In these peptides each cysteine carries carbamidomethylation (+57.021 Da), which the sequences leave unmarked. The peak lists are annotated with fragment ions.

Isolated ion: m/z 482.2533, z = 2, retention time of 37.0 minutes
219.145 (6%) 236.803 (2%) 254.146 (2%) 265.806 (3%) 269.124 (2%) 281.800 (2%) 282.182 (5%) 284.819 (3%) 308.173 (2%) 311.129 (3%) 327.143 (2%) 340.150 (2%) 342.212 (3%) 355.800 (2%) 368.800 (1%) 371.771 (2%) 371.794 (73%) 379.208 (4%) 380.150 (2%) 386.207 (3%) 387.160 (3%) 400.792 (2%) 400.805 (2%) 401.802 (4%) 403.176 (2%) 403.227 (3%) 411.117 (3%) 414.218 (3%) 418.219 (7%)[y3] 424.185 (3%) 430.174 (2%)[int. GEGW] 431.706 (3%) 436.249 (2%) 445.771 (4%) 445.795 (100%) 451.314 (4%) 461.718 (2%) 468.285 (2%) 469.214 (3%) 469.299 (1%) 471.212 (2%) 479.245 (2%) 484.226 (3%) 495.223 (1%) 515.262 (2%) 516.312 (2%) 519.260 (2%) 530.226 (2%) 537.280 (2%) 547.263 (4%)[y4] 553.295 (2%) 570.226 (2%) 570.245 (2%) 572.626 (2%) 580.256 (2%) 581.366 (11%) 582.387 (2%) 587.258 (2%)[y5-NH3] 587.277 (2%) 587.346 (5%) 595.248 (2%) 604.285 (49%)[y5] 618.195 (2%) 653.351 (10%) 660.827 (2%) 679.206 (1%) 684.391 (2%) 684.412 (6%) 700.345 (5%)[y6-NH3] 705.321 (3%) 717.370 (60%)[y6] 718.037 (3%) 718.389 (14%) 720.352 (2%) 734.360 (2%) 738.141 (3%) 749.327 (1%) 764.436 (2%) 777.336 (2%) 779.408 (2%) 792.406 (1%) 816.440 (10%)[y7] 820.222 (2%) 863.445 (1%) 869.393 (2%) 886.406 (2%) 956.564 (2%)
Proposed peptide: FVLGEGWR
ID confidence: firm
Next best: n/a
Calculated monoisotopic mass: 962.4974 Da
Explained intensity: 26%
Backbone bonds with an ion: 5 of 7
Source protein: Tyrosine recombinase XerD (xerD, Q9A437)
Location: 85-92
Organism: Caulobacter vibrioides
Order not shown by the fragments: G6-R8

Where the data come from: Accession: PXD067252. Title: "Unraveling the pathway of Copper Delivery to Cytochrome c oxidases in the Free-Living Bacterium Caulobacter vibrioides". Source species: Caulobacter vibrioides NA1000. Sample details: strain: NA1000; material: whole cells. The peptides result from digestion with trypsin. The instrument used was timsTOF Pro.